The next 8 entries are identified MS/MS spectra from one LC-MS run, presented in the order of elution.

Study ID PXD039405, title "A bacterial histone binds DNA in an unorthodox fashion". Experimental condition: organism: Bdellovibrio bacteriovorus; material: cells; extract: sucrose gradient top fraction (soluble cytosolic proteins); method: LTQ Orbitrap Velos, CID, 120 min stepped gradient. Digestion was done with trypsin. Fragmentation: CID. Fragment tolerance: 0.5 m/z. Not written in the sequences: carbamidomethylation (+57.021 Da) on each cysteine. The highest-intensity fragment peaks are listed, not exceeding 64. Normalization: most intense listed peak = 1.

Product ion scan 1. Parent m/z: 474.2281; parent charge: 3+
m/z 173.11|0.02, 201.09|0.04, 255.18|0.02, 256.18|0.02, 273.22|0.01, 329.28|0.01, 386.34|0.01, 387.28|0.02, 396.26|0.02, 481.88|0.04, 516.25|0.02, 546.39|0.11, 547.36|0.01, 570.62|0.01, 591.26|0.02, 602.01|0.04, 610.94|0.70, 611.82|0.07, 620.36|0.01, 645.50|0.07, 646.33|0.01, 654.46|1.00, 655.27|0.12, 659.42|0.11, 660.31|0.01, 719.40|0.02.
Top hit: ISEEMEREIER
Probability: 95%
Monoisotopic mass: 1419.6664 Da
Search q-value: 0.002
Observed mass: 1419.662 Da
Peak assignments:
m/z 173.11|0.02 "?", 201.09|0.04 "b2", 255.18|0.02 "?", 256.18|0.02 "?", 273.22|0.01 "?", 329.28|0.01 "?", 386.34|0.01 "?", 387.28|0.02 "?", 396.26|0.02 "?", 481.88|0.04 "y7^2", 516.25|0.02 "?", 546.39|0.11 "y4", 547.36|0.01 "y4 M+1", 570.62|0.01 "?", 591.26|0.02 "?", 602.01|0.04 "y9-H2O^2", 610.94|0.70 "y9^2", 611.82|0.07 "?", 620.36|0.01 "?", 645.50|0.07 "y10-H2O^2", 646.33|0.01 "?", 654.46|1.00 "y10^2", 655.27|0.12 "?", 659.42|0.11 "?", 660.31|0.01 "?", 719.40|0.02 "b6".

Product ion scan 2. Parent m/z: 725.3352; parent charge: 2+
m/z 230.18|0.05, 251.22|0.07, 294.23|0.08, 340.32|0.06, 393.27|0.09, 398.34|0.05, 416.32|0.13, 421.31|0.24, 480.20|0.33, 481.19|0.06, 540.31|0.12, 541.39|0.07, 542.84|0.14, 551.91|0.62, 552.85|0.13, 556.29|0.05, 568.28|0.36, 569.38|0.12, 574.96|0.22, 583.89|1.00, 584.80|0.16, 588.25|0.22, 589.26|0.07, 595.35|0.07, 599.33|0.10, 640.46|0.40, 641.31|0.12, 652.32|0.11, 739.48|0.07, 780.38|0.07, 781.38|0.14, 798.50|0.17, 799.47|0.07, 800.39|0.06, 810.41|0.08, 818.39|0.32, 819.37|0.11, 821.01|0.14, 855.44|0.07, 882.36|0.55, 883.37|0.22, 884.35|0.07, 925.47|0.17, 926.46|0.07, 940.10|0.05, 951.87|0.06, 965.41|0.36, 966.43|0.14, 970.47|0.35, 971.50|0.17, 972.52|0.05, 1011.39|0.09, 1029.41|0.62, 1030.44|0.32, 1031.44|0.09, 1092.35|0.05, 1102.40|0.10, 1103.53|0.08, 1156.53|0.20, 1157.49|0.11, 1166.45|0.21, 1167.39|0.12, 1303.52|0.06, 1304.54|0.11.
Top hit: GIIHFTEGDGEM[Oxidation]K
Probability: 99%
Monoisotopic mass: 1448.6606 Da
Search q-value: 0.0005
Observed mass: 1448.656 Da
Peak assignments:
m/z 230.18|0.05 "?", 251.22|0.07 "?", 294.23|0.08 "y2", 340.32|0.06 "?", 393.27|0.09 "a4", 398.34|0.05 "?", 416.32|0.13 "?", 421.31|0.24 "b4", 480.20|0.33 "y4", 481.19|0.06 "y4 M+1", 540.31|0.12 "a5", 541.39|0.07 "?", 542.84|0.14 "?", 551.91|0.62 "?", 552.85|0.13 "?", 556.29|0.05 "?", 568.28|0.36 "b5", 569.38|0.12 "b5 M+1", 574.96|0.22 "y10-H2O^2", 583.89|1.00 "y10^2", 584.80|0.16 "?", 588.25|0.22 "?", 589.26|0.07 "?", 595.35|0.07 "y5", 599.33|0.10 "?", 640.46|0.40 "y11^2", 641.31|0.12 "?", 652.32|0.11 "y6", 739.48|0.07 "?", 780.38|0.07 "b7-H2O", 781.38|0.14 "y7", 798.50|0.17 "b7", 799.47|0.07 "b7 M+1", 800.39|0.06 "?", 810.41|0.08 "?", 818.39|0.32 "?", 819.37|0.11 "?", 821.01|0.14 "?", 855.44|0.07 "b8", 882.36|0.55 "y8", 883.37|0.22 "y8 M+1", 884.35|0.07 "?", 925.47|0.17 "?", 926.46|0.07 "?", 940.10|0.05 "?", 951.87|0.06 "?", 965.41|0.36 "?", 966.43|0.14 "?", 970.47|0.35 "b9", 971.50|0.17 "b9 M+1", 972.52|0.05 "?", 1011.39|0.09 "y9-H2O", 1029.41|0.62 "y9", 1030.44|0.32 "y9 M+1", 1031.44|0.09 "?", 1092.35|0.05 "?", 1102.40|0.10 "?", 1103.53|0.08 "?", 1156.53|0.20 "b11", 1157.49|0.11 "b11 M+1", 1166.45|0.21 "y10", 1167.39|0.12 "y10 M+1", 1303.52|0.06 "b12", 1304.54|0.11 "?".

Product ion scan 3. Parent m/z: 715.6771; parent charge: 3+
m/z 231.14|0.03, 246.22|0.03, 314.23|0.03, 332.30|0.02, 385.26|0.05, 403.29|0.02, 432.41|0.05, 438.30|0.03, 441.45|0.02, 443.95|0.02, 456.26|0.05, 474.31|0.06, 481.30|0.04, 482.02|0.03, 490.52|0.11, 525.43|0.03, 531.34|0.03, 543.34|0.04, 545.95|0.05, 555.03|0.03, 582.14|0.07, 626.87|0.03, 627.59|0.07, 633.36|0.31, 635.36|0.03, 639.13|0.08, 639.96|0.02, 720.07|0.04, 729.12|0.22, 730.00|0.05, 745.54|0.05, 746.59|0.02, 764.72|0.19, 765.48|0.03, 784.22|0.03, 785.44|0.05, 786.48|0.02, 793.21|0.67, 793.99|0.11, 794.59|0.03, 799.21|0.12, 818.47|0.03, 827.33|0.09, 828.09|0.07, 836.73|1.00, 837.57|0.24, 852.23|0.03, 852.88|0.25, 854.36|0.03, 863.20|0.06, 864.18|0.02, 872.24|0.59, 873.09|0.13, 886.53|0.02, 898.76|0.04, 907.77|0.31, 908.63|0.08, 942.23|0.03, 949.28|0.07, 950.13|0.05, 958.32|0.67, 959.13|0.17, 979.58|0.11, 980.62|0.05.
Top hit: TETAASGAFSNEPHTLVGEAR
Probability: 99%
Monoisotopic mass: 2144.0134 Da
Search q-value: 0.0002
Observed mass: 2144.009 Da
Peak assignments:
m/z 231.14|0.03 "b2", 246.22|0.03 "y2", 314.23|0.03 "?", 332.30|0.02 "b3", 385.26|0.05 "b4-H2O", 403.29|0.02 "b4", 432.41|0.05 "y4", 438.30|0.03 "?", 441.45|0.02 "?", 443.95|0.02 "?", 456.26|0.05 "b5-H2O", 474.31|0.06 "b5", 481.30|0.04 "?", 482.02|0.03 "?", 490.52|0.11 "y9^2", 525.43|0.03 "?", 531.34|0.03 "y5", 543.34|0.04 "b6-H2O", 545.95|0.05 "?", 555.03|0.03 "y10^2", 582.14|0.07 "?", 626.87|0.03 "?", 627.59|0.07 "?", 633.36|0.31 "?", 635.36|0.03 "?", 639.13|0.08 "?", 639.96|0.02 "?", 720.07|0.04 "?", 729.12|0.22 "y13^2", 730.00|0.05 "?", 745.54|0.05 "y7", 746.59|0.02 "y7 M+1", 764.72|0.19 "y14^2", 765.48|0.03 "?", 784.22|0.03 "?", 785.44|0.05 "?", 786.48|0.02 "?", 793.21|0.67 "y15^2", 793.99|0.11 "?", 794.59|0.03 "?", 799.21|0.12 "b16-H2O^2", 818.47|0.03 "b9-H2O", 827.33|0.09 "?", 828.09|0.07 "?", 836.73|1.00 "y16^2", 837.57|0.24 "?", 852.23|0.03 "?", 852.88|0.25 "?", 854.36|0.03 "?", 863.20|0.06 "?", 864.18|0.02 "?", 872.24|0.59 "y17^2", 873.09|0.13 "?", 886.53|0.02 "?", 898.76|0.04 "?", 907.77|0.31 "y18^2", 908.63|0.08 "?", 942.23|0.03 "?", 949.28|0.07 "?", 950.13|0.05 "?", 958.32|0.67 "y19^2", 959.13|0.17 "?", 979.58|0.11 "y9", 980.62|0.05 "y9 M+1".

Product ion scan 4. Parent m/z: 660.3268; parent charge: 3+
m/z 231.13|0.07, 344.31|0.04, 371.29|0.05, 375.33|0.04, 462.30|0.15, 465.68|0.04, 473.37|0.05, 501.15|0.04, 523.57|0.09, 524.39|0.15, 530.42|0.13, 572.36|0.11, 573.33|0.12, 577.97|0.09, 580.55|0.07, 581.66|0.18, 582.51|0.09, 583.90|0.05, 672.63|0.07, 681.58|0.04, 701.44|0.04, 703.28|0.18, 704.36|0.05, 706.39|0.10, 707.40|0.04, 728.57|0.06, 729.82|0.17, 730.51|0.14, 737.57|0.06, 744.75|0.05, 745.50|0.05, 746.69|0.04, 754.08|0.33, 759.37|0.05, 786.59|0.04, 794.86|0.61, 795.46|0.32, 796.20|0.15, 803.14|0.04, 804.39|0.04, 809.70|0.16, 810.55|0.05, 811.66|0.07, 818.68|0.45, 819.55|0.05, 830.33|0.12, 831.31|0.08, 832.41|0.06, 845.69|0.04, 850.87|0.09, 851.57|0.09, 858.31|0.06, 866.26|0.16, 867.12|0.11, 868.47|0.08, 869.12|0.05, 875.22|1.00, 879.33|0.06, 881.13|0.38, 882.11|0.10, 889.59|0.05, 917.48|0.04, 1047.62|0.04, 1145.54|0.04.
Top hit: TEIEYKDPNGEIQSLSR
Probability: 99%
Monoisotopic mass: 1977.9643 Da
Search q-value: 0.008
Observed mass: 1977.959 Da
Peak assignments:
m/z 231.13|0.07 "b2", 344.31|0.04 "b3", 371.29|0.05 "?", 375.33|0.04 "y3", 462.30|0.15 "y4", 465.68|0.04 "?", 473.37|0.05 "b4", 501.15|0.04 "?", 523.57|0.09 "?", 524.39|0.15 "?", 530.42|0.13 "?", 572.36|0.11 "y5-H2O", 573.33|0.12 "y5-NH3", 577.97|0.09 "?", 580.55|0.07 "?", 581.66|0.18 "?", 582.51|0.09 "?", 583.90|0.05 "?", 672.63|0.07 "y12^2", 681.58|0.04 "?", 701.44|0.04 "?", 703.28|0.18 "y6", 704.36|0.05 "y6 M+1", 706.39|0.10 "?", 707.40|0.04 "?", 728.57|0.06 "?", 729.82|0.17 "?", 730.51|0.14 "?", 737.57|0.06 "?", 744.75|0.05 "?", 745.50|0.05 "?", 746.69|0.04 "?", 754.08|0.33 "y13^2", 759.37|0.05 "b13^2", 786.59|0.04 "?", 794.86|0.61 "?", 795.46|0.32 "?", 796.20|0.15 "?", 803.14|0.04 "b14^2", 804.39|0.04 "?", 809.70|0.16 "?", 810.55|0.05 "?", 811.66|0.07 "?", 818.68|0.45 "y14^2", 819.55|0.05 "?", 830.33|0.12 "?", 831.31|0.08 "?", 832.41|0.06 "?", 845.69|0.04 "?", 850.87|0.09 "b15-NH3^2 or b15-H2O^2", 851.57|0.09 "?", 858.31|0.06 "?", 866.26|0.16 "?", 867.12|0.11 "?", 868.47|0.08 "?", 869.12|0.05 "?", 875.22|1.00 "y15^2", 879.33|0.06 "b7", 881.13|0.38 "?", 882.11|0.10 "?", 889.59|0.05 "y8", 917.48|0.04 "?", 1047.62|0.04 "?", 1145.54|0.04 "?".

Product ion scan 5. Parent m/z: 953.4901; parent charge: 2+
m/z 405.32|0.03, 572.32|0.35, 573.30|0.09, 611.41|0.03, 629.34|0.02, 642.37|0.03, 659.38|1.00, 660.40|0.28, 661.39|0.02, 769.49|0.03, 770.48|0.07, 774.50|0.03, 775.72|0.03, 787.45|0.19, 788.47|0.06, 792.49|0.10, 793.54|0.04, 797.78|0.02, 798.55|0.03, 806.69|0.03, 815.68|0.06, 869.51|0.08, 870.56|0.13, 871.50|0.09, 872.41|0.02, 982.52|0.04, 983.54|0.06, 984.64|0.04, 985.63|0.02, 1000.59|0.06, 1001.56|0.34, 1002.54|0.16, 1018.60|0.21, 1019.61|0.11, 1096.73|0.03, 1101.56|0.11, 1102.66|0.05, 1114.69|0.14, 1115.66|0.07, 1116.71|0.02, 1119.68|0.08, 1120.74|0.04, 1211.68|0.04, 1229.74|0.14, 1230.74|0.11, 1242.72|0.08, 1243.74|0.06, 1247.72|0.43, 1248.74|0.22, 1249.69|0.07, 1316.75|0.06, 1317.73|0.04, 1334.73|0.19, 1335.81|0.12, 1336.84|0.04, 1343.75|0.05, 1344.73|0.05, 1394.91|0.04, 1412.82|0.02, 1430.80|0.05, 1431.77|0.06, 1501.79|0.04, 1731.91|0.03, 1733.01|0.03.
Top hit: IYQASTQILTQSPNDAR
Probability: 99%
Monoisotopic mass: 1904.9592 Da
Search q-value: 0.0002
Observed mass: 1904.966 Da
Peak assignments:
m/z 405.32|0.03 "b3", 572.32|0.35 "y5", 573.30|0.09 "y5 M+1", 611.41|0.03 "?", 629.34|0.02 "?", 642.37|0.03 "y6-NH3", 659.38|1.00 "y6", 660.40|0.28 "y6 M+1", 661.39|0.02 "?", 769.49|0.03 "y7-H2O", 770.48|0.07 "y7-NH3", 774.50|0.03 "b7-H2O", 775.72|0.03 "?", 787.45|0.19 "y7", 788.47|0.06 "y7 M+1", 792.49|0.10 "b7", 793.54|0.04 "b7 M+1", 797.78|0.02 "?", 798.55|0.03 "?", 806.69|0.03 "?", 815.68|0.06 "y15^2", 869.51|0.08 "?", 870.56|0.13 "y8-H2O", 871.50|0.09 "?", 872.41|0.02 "?", 982.52|0.04 "?", 983.54|0.06 "y9-H2O", 984.64|0.04 "y9-H2O M+1", 985.63|0.02 "?", 1000.59|0.06 "b9-H2O", 1001.56|0.34 "y9", 1002.54|0.16 "y9 M+1", 1018.60|0.21 "b9", 1019.61|0.11 "b9 M+1", 1096.73|0.03 "y10-H2O", 1101.56|0.11 "b10-H2O", 1102.66|0.05 "?", 1114.69|0.14 "y10", 1115.66|0.07 "y10 M+1", 1116.71|0.02 "?", 1119.68|0.08 "b10", 1120.74|0.04 "b10 M+1", 1211.68|0.04 "?", 1229.74|0.14 "b11-H2O", 1230.74|0.11 "?", 1242.72|0.08 "y11", 1243.74|0.06 "y11 M+1", 1247.72|0.43 "b11", 1248.74|0.22 "b11 M+1", 1249.69|0.07 "?", 1316.75|0.06 "b12-H2O", 1317.73|0.04 "?", 1334.73|0.19 "b12", 1335.81|0.12 "b12 M+1", 1336.84|0.04 "?", 1343.75|0.05 "y12", 1344.73|0.05 "y12 M+1", 1394.91|0.04 "?", 1412.82|0.02 "y13-H2O", 1430.80|0.05 "y13", 1431.77|0.06 "b13", 1501.79|0.04 "y14", 1731.91|0.03 "b16", 1733.01|0.03 "b16 M+1".

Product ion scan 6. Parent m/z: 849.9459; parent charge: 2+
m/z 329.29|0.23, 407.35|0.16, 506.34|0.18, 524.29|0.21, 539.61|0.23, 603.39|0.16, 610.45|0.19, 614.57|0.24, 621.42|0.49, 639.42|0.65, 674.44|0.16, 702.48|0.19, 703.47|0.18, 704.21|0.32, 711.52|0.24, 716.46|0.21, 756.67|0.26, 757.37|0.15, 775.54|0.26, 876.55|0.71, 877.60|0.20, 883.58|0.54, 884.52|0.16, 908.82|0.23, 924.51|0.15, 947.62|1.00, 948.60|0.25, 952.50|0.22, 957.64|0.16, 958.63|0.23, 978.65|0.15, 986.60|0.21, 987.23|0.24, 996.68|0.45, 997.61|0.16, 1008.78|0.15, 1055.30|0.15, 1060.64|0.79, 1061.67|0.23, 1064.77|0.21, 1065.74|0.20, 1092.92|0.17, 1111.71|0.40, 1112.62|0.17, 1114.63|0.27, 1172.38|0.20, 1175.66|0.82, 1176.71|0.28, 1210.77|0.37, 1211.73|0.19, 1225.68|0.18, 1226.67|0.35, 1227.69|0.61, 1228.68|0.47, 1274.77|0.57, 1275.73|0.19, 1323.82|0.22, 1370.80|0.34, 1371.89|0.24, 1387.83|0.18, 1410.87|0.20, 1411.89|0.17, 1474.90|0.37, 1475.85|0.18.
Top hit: HSSIVDLATTM[Oxidation]VVGPR
Probability: 99%
Monoisotopic mass: 1697.8771 Da
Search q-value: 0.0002
Observed mass: 1697.877 Da
Peak assignments:
m/z 329.29|0.23 "y3", 407.35|0.16 "b4-H2O", 506.34|0.18 "b5-H2O", 524.29|0.21 "b5", 539.61|0.23 "?", 603.39|0.16 "?", 610.45|0.19 "?", 614.57|0.24 "?", 621.42|0.49 "b6-H2O", 639.42|0.65 "b6", 674.44|0.16 "y6", 702.48|0.19 "?", 703.47|0.18 "?", 704.21|0.32 "?", 711.52|0.24 "?", 716.46|0.21 "?", 756.67|0.26 "?", 757.37|0.15 "?", 775.54|0.26 "y7", 876.55|0.71 "y8", 877.60|0.20 "y8 M+1", 883.58|0.54 "?", 884.52|0.16 "?", 908.82|0.23 "?", 924.51|0.15 "b9", 947.62|1.00 "y9", 948.60|0.25 "y9 M+1", 952.50|0.22 "?", 957.64|0.16 "?", 958.63|0.23 "?", 978.65|0.15 "?", 986.60|0.21 "?", 987.23|0.24 "?", 996.68|0.45 "?", 997.61|0.16 "?", 1008.78|0.15 "?", 1055.30|0.15 "?", 1060.64|0.79 "y10", 1061.67|0.23 "y10 M+1", 1064.77|0.21 "?", 1065.74|0.20 "?", 1092.92|0.17 "?", 1111.71|0.40 "?", 1112.62|0.17 "?", 1114.63|0.27 "?", 1172.38|0.20 "?", 1175.66|0.82 "y11", 1176.71|0.28 "y11 M+1", 1210.77|0.37 "?", 1211.73|0.19 "?", 1225.68|0.18 "?", 1226.67|0.35 "?", 1227.69|0.61 "?", 1228.68|0.47 "?", 1274.77|0.57 "y12", 1275.73|0.19 "y12 M+1", 1323.82|0.22 "?", 1370.80|0.34 "b13", 1371.89|0.24 "b13 M+1", 1387.83|0.18 "y13", 1410.87|0.20 "?", 1411.89|0.17 "?", 1474.90|0.37 "y14", 1475.85|0.18 "y14 M+1".

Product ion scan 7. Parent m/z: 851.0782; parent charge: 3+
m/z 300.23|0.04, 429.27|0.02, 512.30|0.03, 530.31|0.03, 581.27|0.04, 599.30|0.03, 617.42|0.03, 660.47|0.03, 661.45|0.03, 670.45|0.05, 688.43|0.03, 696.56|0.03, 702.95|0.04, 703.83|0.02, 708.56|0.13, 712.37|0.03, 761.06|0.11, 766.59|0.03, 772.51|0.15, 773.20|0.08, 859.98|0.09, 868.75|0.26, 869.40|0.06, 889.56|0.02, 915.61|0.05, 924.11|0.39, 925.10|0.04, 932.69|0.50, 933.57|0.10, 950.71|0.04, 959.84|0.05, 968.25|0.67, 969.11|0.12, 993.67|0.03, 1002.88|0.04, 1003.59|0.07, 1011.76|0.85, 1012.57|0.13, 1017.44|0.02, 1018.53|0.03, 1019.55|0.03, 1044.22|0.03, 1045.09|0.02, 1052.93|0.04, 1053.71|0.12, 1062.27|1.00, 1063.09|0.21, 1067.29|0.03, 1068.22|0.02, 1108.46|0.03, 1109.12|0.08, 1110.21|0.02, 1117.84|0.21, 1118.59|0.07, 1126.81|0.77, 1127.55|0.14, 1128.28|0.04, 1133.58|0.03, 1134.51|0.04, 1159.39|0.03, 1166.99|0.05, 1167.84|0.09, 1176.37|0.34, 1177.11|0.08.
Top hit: SLVETSAQNTNSSVDEVEEAWKK
Probability: 99%
Monoisotopic mass: 2550.2086 Da
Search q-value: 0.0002
Observed mass: 2550.213 Da
Peak assignments:
m/z 300.23|0.04 "b3", 429.27|0.02 "b4", 512.30|0.03 "b5-H2O", 530.31|0.03 "b5", 581.27|0.04 "?", 599.30|0.03 "b6-H2O", 617.42|0.03 "?", 660.47|0.03 "?", 661.45|0.03 "?", 670.45|0.05 "?", 688.43|0.03 "b7", 696.56|0.03 "?", 702.95|0.04 "?", 703.83|0.02 "?", 708.56|0.13 "y19^3", 712.37|0.03 "?", 761.06|0.11 "y13^2", 766.59|0.03 "?", 772.51|0.15 "y6-H2O", 773.20|0.08 "?", 859.98|0.09 "?", 868.75|0.26 "y15^2", 869.40|0.06 "?", 889.56|0.02 "y7", 915.61|0.05 "?", 924.11|0.39 "?", 925.10|0.04 "?", 932.69|0.50 "y16^2", 933.57|0.10 "?", 950.71|0.04 "?", 959.84|0.05 "?", 968.25|0.67 "y17^2", 969.11|0.12 "?", 993.67|0.03 "?", 1002.88|0.04 "?", 1003.59|0.07 "?", 1011.76|0.85 "y18^2", 1012.57|0.13 "?", 1017.44|0.02 "?", 1018.53|0.03 "y8", 1019.55|0.03 "y8 M+1", 1044.22|0.03 "?", 1045.09|0.02 "?", 1052.93|0.04 "?", 1053.71|0.12 "?", 1062.27|1.00 "y19^2", 1063.09|0.21 "?", 1067.29|0.03 "?", 1068.22|0.02 "?", 1108.46|0.03 "?", 1109.12|0.08 "?", 1110.21|0.02 "?", 1117.84|0.21 "y20-H2O^2 or y20-NH3^2", 1118.59|0.07 "?", 1126.81|0.77 "y20^2", 1127.55|0.14 "b11-H2O", 1128.28|0.04 "?", 1133.58|0.03 "y9", 1134.51|0.04 "?", 1159.39|0.03 "?", 1166.99|0.05 "?", 1167.84|0.09 "?", 1176.37|0.34 "y21^2", 1177.11|0.08 "?".

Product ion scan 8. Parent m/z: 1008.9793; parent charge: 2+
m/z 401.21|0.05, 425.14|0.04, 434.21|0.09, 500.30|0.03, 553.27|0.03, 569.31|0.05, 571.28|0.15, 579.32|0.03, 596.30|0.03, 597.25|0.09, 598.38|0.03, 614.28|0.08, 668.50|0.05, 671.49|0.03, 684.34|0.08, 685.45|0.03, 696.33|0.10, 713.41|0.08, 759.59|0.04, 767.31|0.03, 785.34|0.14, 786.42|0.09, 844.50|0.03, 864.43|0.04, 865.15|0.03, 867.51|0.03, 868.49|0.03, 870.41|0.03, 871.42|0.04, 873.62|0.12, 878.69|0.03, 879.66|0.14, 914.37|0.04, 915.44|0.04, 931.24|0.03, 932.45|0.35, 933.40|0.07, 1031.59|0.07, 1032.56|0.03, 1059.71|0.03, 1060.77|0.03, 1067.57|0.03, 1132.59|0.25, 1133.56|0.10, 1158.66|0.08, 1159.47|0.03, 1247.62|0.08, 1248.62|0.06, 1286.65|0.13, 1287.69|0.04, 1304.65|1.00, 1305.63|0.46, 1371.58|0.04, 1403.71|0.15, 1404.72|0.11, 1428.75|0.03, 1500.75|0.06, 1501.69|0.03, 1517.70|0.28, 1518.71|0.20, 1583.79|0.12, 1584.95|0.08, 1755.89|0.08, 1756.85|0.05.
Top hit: VGDEVNVGDTVFTLHGDDK
Probability: 99%
Monoisotopic mass: 2015.9436 Da
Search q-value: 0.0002
Observed mass: 2015.944 Da
Peak assignments:
m/z 401.21|0.05 "b4", 425.14|0.04 "?", 434.21|0.09 "y4", 500.30|0.03 "b5", 553.27|0.03 "y5-H2O", 569.31|0.05 "?", 571.28|0.15 "y5", 579.32|0.03 "?", 596.30|0.03 "b6-H2O", 597.25|0.09 "b6-NH3", 598.38|0.03 "b6-NH3 M+1", 614.28|0.08 "b6", 668.50|0.05 "?", 671.49|0.03 "?", 684.34|0.08 "y6", 685.45|0.03 "?", 696.33|0.10 "b7-NH3", 713.41|0.08 "b7", 759.59|0.04 "y14^2", 767.31|0.03 "y7-H2O", 785.34|0.14 "y7", 786.42|0.09 "y7 M+1", 844.50|0.03 "?", 864.43|0.04 "y16-H2O^2", 865.15|0.03 "?", 867.51|0.03 "b9-H2O", 868.49|0.03 "?", 870.41|0.03 "?", 871.42|0.04 "?", 873.62|0.12 "y16^2", 878.69|0.03 "?", 879.66|0.14 "?", 914.37|0.04 "y8-H2O", 915.44|0.04 "?", 931.24|0.03 "?", 932.45|0.35 "y8", 933.40|0.07 "y8 M+1", 1031.59|0.07 "y9", 1032.56|0.03 "y9 M+1", 1059.71|0.03 "?", 1060.77|0.03 "?", 1067.57|0.03 "b11-H2O", 1132.59|0.25 "y10", 1133.56|0.10 "y10 M+1", 1158.66|0.08 "?", 1159.47|0.03 "?", 1247.62|0.08 "y11", 1248.62|0.06 "y11 M+1", 1286.65|0.13 "y12-H2O", 1287.69|0.04 "?", 1304.65|1.00 "y12", 1305.63|0.46 "y12 M+1", 1371.58|0.04 "?", 1403.71|0.15 "y13", 1404.72|0.11 "y13 M+1", 1428.75|0.03 "b14-H2O", 1500.75|0.06 "y14-NH3", 1501.69|0.03 "y14-NH3 M+1", 1517.70|0.28 "y14", 1518.71|0.20 "y14 M+1", 1583.79|0.12 "b15", 1584.95|0.08 "b15 M+1", 1755.89|0.08 "b17", 1756.85|0.05 "b17 M+1".